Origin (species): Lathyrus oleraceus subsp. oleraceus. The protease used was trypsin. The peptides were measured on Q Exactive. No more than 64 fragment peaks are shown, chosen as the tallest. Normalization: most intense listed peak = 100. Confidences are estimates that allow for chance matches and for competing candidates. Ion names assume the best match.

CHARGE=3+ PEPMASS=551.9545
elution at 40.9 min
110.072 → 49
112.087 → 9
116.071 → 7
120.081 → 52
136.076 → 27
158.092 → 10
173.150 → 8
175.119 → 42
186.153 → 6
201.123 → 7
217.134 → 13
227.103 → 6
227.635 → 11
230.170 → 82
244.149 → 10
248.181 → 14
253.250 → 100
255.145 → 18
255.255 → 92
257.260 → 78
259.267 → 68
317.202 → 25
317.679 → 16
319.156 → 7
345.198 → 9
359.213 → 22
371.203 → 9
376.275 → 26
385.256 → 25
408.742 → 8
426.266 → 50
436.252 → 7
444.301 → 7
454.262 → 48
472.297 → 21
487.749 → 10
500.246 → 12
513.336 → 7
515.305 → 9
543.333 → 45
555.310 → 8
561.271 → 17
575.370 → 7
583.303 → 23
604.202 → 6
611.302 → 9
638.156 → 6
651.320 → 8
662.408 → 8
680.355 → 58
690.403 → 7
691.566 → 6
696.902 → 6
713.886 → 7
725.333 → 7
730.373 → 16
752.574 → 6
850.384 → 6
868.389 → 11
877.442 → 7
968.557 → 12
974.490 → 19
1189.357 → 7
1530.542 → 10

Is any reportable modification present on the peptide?
Yes. To report: a TMT 6/10/11-plex tag on the N-terminus.

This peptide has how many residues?
12 amino acid residues.

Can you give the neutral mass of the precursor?
1652.842 Da, obtained as 3 × (m/z − 1.00728).

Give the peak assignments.
175.119: y1 +R; 385.256: y3 +LP; 730.373: y6 +TED; 877.442: y7 +F; 974.490: y8 +P; 487.749: y8(2+); 317.202: b1 +[TMT6plex]-S; 454.262: b2 +H; 227.635: b2(2+); 583.303: b3 +E; 680.355: b4 +P; 158.092: y1-17; 255.145: y2-17; 436.252: b2-18; 426.266: a2; 555.310: a3; 110.072: immonium H; 112.087: immonium R-17; 120.081: immonium F; 230.170: whole tag

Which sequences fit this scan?
[TMT6plex]-SHEPPFTEDLPR
Estimated confidence: 0.99

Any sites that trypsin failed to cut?
None were missed.

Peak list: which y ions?
y1, y3, y6, y7 and y8.

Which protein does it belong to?
Mitochondrial peripheral inner membrane protein (KIW84_051391, A0A9D4WPD0, Pisum sativum), residues 161 to 172.

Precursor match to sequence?
Theoretical m/z = 551.9527, thus error = +3.3 ppm.